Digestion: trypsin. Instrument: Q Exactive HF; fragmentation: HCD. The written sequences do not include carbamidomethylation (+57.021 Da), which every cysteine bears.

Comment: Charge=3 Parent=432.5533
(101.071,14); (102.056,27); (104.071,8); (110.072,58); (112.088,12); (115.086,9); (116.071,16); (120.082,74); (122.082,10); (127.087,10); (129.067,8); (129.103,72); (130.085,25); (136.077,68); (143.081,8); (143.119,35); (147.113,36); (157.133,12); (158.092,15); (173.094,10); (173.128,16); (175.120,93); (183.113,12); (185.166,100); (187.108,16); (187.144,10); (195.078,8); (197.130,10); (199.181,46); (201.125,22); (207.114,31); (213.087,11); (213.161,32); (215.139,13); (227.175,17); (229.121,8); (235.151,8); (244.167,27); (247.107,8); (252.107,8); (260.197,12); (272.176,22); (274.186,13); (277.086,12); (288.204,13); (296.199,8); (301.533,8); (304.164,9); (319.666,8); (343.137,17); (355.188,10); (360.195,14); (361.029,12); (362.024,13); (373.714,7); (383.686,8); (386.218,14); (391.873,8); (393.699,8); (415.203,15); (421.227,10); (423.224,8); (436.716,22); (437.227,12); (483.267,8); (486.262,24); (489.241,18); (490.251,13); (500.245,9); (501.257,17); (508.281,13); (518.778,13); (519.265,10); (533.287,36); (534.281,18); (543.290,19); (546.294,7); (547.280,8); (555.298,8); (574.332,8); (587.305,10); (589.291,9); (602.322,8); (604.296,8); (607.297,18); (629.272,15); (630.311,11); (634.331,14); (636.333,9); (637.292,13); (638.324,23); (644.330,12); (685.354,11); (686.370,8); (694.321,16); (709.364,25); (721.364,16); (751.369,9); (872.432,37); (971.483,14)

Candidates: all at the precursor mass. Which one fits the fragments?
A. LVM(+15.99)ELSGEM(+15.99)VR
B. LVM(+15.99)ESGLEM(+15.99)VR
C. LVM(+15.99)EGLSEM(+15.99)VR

Chosen: A (LVM(+15.99)ELSGEM(+15.99)VR).

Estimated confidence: 99%
Annotated peaks:
175.120 → y1+
274.186 → y2+
421.227 → y3+
607.297 → y5+
694.321 → y6+
213.161 → b2+
360.195 → b3+
489.241 → b4+
602.322 → b5+
158.092 → y1-NH3+
543.290 → y5-CH4SO+
296.199 → b3-CH4SO+
185.166 → a2+
574.332 → a5+
102.056 → immonium E
112.088 → immonium R-NH3